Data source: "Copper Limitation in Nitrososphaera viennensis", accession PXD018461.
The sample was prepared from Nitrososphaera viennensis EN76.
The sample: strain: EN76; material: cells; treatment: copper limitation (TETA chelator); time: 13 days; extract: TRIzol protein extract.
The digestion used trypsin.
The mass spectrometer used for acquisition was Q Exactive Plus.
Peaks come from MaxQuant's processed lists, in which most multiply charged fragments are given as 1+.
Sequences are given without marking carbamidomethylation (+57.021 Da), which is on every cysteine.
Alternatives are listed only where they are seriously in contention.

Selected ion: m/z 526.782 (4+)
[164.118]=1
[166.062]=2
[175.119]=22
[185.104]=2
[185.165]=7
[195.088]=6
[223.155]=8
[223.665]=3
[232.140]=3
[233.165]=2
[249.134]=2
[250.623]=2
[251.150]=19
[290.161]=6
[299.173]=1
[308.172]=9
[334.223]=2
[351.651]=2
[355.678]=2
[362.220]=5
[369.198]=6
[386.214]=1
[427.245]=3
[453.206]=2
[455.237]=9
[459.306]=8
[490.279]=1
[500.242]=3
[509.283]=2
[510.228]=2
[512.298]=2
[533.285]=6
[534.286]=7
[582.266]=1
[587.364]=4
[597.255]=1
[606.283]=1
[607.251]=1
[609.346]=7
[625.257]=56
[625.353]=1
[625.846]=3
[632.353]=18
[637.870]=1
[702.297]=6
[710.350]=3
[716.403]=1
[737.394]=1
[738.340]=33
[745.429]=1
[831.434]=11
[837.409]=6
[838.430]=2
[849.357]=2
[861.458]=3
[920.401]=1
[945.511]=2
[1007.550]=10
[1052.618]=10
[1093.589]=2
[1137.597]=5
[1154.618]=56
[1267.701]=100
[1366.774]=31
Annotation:
175.119: y1
512.298: y4
609.346: y5
1007.550: y8
1154.618: y9
1267.701: y10
1366.774: y11
251.150: b2
453.206: b4
510.228: b5
625.257: b6
738.340: b7
837.409: b8
1137.597: y9-NH3
625.353: y10-H2O++
625.846: y10-NH3++
607.251: b6-H2O
223.155: a2
710.350: a7
Proposed peptides:
  HLSDGDIVIFNRQPSLHR, probability 99%
Modified residues: none | Elemental formula: C92H146N30O27 | Monoisotopic mass: 2103.0974 Da